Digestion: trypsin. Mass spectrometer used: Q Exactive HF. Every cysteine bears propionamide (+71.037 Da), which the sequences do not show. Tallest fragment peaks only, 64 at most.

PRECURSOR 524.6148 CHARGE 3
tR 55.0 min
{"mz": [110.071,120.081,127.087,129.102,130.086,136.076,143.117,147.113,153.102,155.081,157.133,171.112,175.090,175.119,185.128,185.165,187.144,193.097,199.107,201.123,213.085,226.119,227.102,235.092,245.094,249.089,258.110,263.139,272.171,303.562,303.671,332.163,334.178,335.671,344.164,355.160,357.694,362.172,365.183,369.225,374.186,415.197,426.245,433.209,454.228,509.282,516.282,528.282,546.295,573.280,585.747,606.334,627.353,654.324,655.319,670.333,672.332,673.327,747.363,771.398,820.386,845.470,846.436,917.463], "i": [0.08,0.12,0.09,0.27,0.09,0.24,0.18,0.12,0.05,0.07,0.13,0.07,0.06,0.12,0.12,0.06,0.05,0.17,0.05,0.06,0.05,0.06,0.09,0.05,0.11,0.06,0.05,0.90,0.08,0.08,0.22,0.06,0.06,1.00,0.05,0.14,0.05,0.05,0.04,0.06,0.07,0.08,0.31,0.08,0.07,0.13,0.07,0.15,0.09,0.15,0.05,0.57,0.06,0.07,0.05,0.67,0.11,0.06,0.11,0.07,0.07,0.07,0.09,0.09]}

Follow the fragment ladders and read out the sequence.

Taking the precursor at m/z 524.6148 with its charge of 3+, we get a neutral mass of 1570.823 Da.

From the C-terminus, the y series, with water plus one proton (19.018) as its origin:
y1 175.119: +156.101 = R
y2 272.171: +97.052 = P
y3 369.225: +97.054 = P
y4 426.245: +57.020 = G
y5 573.280: +147.035 = M(+15.99)
y6 670.333: +97.053 = P
Subtract the last y ion from the whole peptide (MH+): 901.50 = a gap that this step does not resolve

b series, read from the N-terminus, starting from a proton (1.007):
b2 185.128: +184.121 = perhaps A + L/I (order unknown)
b3 332.163: +147.035 = M(+15.99)
b4 433.209: +101.046 = T
b5 546.295: +113.086 = L/I

b 546.295 plus y 670.333 differs from the neutral mass plus two protons by 356.21 = a gap that this step does not resolve

Combined: <184.121>M[Oxidation]TL<356.21>PM[Oxidation]GPPR. These steps give only the mass of each gap. Mass does not tell L from I, so L stands for either.

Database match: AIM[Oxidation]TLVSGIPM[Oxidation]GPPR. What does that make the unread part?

- AI: calculated 184.121, observed 184.121
- VSGI: calculated 356.206, observed 356.21
Calculated mass 1570.821 Da; observed 1570.823 Da.

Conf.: very high
Identified fragments: 157.133 [a2], 175.119 [y1], 185.128 [b2], 272.171 [y2], 303.671 [y6-CH4SO++], 332.163 [b3], 335.671 [y6++], 344.164 [int. IM[Oxidation]T-H2O], 362.172 [int. IM[Oxidation]T], 369.225 [y3], 415.197 [b4-H2O], 426.245 [y4], 433.209 [b4], 509.282 [y5-CH4SO], 528.282 [b5-H2O], 546.295 [b5], 573.280 [y5], 606.334 [y6-CH4SO], 627.353 [b6-H2O], 670.333 [y6], 771.398 [b8-H2O]